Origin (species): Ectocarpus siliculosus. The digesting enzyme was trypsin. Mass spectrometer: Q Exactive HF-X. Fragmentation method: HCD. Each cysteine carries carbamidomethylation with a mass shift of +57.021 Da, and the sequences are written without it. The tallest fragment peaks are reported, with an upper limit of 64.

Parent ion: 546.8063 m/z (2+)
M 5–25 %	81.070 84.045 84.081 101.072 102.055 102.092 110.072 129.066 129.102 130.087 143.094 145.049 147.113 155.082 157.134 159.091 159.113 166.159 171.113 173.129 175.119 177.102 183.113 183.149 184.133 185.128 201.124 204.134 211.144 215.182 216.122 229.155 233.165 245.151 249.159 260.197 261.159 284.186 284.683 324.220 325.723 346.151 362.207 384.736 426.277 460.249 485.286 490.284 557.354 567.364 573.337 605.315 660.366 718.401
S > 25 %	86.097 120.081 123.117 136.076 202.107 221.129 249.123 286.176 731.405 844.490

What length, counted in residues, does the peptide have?
Residue count: 10.

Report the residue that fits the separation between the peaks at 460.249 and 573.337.
The two peaks differ by 113.088; this matches leucine or isoleucine (L/I), residue mass 113.084.

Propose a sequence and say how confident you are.
  TFLASLGLDR [0.99]

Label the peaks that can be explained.
  86.097 immonium L/I
  221.129 a2
  120.081 immonium F
  249.123 b2
  844.490 y8
  731.405 y7
  175.119 y1
  660.366 y6
  460.249 y4
  362.207 b3
  573.337 y5